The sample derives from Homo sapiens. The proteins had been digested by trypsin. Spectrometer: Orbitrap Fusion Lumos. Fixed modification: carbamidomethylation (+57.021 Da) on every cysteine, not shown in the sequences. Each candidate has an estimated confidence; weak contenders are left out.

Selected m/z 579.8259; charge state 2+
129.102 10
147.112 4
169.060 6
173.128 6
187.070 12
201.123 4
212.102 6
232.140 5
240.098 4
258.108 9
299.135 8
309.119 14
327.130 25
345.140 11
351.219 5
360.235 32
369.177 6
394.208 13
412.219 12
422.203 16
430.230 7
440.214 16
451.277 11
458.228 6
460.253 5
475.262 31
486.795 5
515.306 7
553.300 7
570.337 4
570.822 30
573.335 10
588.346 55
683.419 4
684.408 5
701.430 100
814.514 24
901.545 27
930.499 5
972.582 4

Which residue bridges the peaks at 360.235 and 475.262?
Delta = 115.027; match: aspartate (D) (residue mass 115.027).

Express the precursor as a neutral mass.
Multiplying (m/z − 1.00728) by 2 gives a neutral mass of 1157.637 Da.

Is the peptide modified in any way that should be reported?
Nope.

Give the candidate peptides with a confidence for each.
EGASILLDGRK
Confidence: secure, 99%
Next best: none

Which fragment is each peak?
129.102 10 y1-H2O
147.112 4 y1
169.060 6 b2-H2O
173.128 6 internal SI-CO
187.070 12 b2
201.123 4 internal SI
212.102 6 ?
232.140 5 ?
240.098 4 b3-H2O
258.108 9 b3
299.135 8 ?
309.119 14 ?
327.130 25 b4-H2O
345.140 11 b4
351.219 5 y6++
360.235 32 y3
369.177 6 ?
394.208 13 ?
412.219 12 ?
422.203 16 ?
430.230 7 a5
440.214 16 b5-H2O
451.277 11 y8++
458.228 6 b5
460.253 5 ?
475.262 31 y4
486.795 5 y9++
515.306 7 y10++
553.300 7 b6-H2O
570.337 4 y5-H2O
570.822 30 precursor-H2O++
573.335 10 ?
588.346 55 y5
683.419 4 y6-H2O
684.408 5 y6-NH3
701.430 100 y6
814.514 24 y7
901.545 27 y8
930.499 5 ?
972.582 4 y9

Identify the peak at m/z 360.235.
For m/z 360.235, the assignment is y3: the last 3 residues (GRK), charge 1+.

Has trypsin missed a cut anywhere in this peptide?
1; cleavage was missed after R10.

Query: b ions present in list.
b2, b3, b4 and b5.